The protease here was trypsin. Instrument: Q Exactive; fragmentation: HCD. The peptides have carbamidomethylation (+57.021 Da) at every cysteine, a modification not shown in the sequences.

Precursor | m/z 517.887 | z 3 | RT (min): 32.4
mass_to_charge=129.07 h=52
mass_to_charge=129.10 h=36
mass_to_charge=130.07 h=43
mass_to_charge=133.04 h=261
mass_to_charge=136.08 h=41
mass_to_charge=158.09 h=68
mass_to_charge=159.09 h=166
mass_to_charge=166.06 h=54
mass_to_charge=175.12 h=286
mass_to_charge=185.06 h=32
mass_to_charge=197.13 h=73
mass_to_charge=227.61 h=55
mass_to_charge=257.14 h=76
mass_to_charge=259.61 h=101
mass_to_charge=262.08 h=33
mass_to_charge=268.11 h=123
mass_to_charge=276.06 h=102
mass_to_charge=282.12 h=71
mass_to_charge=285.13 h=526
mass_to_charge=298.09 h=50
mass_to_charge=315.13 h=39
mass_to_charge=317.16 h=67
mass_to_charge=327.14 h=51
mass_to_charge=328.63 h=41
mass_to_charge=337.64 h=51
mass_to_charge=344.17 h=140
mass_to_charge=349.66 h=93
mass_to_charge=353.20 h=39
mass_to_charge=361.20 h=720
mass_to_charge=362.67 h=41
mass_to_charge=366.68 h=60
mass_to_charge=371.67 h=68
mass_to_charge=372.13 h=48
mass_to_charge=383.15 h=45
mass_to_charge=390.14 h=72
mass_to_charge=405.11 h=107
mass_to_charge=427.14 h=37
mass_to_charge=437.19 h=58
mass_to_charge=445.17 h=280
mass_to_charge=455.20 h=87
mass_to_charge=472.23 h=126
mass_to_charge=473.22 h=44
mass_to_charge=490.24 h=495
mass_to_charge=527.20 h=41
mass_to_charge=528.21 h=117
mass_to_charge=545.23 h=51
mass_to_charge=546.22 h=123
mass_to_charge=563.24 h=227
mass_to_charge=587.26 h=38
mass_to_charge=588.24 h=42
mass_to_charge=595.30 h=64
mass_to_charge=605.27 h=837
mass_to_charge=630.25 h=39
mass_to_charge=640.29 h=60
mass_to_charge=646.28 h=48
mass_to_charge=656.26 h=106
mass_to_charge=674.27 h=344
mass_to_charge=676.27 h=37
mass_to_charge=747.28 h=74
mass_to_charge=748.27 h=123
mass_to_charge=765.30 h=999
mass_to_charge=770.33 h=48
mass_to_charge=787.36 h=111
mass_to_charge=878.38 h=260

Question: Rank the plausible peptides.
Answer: FHCTQLCDEWR
Confidence: high
Alternatives: none close

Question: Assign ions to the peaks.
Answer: 133.04: C(cam) immonium; 158.09: y1-NH3+; 159.09: W immonium; 175.12: y1+; 257.14: a2+; 262.08: int(CT); 276.06: int(CD); 285.13: b2+; 328.63: b5-H2O++; 337.64: b5++; 344.17: y2-NH3+; 361.20: y2+; 372.13: int(CTQ-H2O); 383.15: y5++; 390.14: int(CTQ); 405.11: int(CDE); 445.17: b3+; 472.23: y3-H2O+; 490.24: y3+; 527.20: int(HCTQ); 528.21: b4-H2O+; 546.22: b4+; 587.26: y4-H2O+; 588.24: y4-NH3+; 605.27: y4+; 646.28: a5+; 656.26: b5-H2O+; 674.27: b5+; 747.28: y5-H2O+; 748.27: y5-NH3+; 765.30: y5+; 770.33: b6-NH3+; 787.36: b6+; 878.38: y6+

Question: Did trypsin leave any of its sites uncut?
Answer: The peptide contains none.

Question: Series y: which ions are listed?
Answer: y1, y2, y3, y4, y5 and y6.